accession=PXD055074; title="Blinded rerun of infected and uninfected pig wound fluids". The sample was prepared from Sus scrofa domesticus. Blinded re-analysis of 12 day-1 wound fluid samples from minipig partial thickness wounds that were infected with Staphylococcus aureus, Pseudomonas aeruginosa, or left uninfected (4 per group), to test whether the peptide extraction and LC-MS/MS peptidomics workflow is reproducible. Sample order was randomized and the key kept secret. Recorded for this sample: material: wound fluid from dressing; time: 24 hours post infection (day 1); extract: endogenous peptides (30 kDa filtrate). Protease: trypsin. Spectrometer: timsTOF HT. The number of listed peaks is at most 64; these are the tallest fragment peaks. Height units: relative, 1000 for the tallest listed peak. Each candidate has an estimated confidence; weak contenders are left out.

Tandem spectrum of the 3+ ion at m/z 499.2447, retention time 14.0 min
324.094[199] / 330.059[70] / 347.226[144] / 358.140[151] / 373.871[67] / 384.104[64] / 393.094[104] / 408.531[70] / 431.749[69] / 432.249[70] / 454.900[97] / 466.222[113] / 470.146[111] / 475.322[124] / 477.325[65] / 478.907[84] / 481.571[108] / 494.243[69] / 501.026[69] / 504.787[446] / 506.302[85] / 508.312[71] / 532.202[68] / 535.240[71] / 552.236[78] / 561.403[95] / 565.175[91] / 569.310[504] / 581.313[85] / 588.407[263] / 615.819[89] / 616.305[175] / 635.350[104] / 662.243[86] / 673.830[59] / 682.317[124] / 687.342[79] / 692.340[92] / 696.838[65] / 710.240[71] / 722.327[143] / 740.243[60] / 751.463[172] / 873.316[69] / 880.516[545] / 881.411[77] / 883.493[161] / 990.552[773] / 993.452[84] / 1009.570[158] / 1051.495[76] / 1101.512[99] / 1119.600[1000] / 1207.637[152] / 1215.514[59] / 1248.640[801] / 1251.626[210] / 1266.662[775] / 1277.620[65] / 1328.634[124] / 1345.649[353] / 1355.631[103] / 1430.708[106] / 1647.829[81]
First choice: DNEEQEYIKTVK [very high]
Modifications: none
Monoisotopic mass: 1494.7202 Da
Explained intensity: 53%
Backbone bonds with an ion: 8 of 11
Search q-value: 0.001
Precursor neutral mass: 1494.712 Da
Specificity: one end was not made by the enzyme
Assignments:
324.094[199] [unassigned] / 330.059[70] [unassigned] / 347.226[144] [y3] / 358.140[151] [unassigned] / 373.871[67] [unassigned] / 384.104[64] [unassigned] / 393.094[104] [unassigned] / 408.531[70] [unassigned] / 431.749[69] [y7-H2O++] / 432.249[70] [y7-NH3++] / 454.900[97] [unassigned] / 466.222[113] [unassigned] / 470.146[111] [b4-H2O] / 475.322[124] [y4] / 477.325[65] [unassigned] / 478.907[84] [unassigned] / 481.571[108] [unassigned] / 494.243[69] [unassigned] / 501.026[69] [unassigned] / 504.787[446] [y8++] / 506.302[85] [unassigned] / 508.312[71] [unassigned] / 532.202[68] [unassigned] / 535.240[71] [unassigned] / 552.236[78] [unassigned] / 561.403[95] [unassigned] / 565.175[91] [unassigned] / 569.310[504] [y9++] / 581.313[85] [unassigned] / 588.407[263] [y5] / 615.819[89] [unassigned] / 616.305[175] [unassigned] / 635.350[104] [unassigned] / 662.243[86] [unassigned] / 673.830[59] [unassigned] / 682.317[124] [unassigned] / 687.342[79] [unassigned] / 692.340[92] [unassigned] / 696.838[65] [unassigned] / 710.240[71] [unassigned] / 722.327[143] [unassigned] / 740.243[60] [unassigned] / 751.463[172] [y6] / 873.316[69] [unassigned] / 880.516[545] [y7] / 881.411[77] [unassigned] / 883.493[161] [unassigned] / 990.552[773] [y8-H2O] / 993.452[84] [unassigned] / 1009.570[158] [unassigned] / 1051.495[76] [unassigned] / 1101.512[99] [unassigned] / 1119.600[1000] [y9-H2O] / 1207.637[152] [unassigned] / 1215.514[59] [unassigned] / 1248.640[801] [y10-H2O] / 1251.626[210] [unassigned] / 1266.662[775] [y10] / 1277.620[65] [unassigned] / 1328.634[124] [unassigned] / 1345.649[353] [unassigned] / 1355.631[103] [unassigned] / 1430.708[106] [unassigned] / 1647.829[81] [unassigned]